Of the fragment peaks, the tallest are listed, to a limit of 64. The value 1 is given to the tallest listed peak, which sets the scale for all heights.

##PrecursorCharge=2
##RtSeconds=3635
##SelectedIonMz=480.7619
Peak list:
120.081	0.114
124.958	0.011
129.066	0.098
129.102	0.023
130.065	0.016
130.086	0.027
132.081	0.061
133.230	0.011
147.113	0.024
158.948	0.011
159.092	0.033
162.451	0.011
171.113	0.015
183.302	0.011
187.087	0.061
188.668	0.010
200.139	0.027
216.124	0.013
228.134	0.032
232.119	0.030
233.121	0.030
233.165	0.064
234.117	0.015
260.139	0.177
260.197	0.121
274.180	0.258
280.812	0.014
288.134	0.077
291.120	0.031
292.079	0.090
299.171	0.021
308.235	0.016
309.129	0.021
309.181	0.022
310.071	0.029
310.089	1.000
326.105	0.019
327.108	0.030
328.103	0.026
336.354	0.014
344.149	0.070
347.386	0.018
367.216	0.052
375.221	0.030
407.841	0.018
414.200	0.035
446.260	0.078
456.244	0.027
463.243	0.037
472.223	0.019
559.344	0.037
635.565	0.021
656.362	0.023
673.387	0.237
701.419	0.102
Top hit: TWNLADLK (0.99)
Modified residues: none; Theoretical neutral mass: 959.5076 Da; Error: +1.7 ppm; Explained intensity: 27%; Cleavages seen: 6 of 7; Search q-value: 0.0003; Protein: Thioredoxin family protein (THSYN_29225, A0A2K8UHF9); Residues: 56-63; Organism: Candidatus Thiodictyon
Marked peaks:
y1+	147.113
y2+	260.197
y3+	375.221
y4+	446.260
y5+	559.344
y6+	673.387
b2+	288.134
y1-H2O+	129.102
y1-NH3+	130.086
y6-NH3+	656.362
a2+	260.139
int(NLA)	299.171
int(NLAD)	414.200
imm(W)	159.092

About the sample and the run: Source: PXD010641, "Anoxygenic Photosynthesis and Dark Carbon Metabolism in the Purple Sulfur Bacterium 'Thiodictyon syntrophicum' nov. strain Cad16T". Species of origin: Candidatus Thiodictyon syntrophicum str. Cad16. Conditions of this sample: strain: Cad16T; genome: GCA_002813775.1; material: cells from in situ dialysis bag culture; medium: autotrophic Pfennig's medium II; setting: Lake Cadagno chemocline, in situ. The protease used was trypsin. Instrument and fragmentation method: Q Exactive, HCD.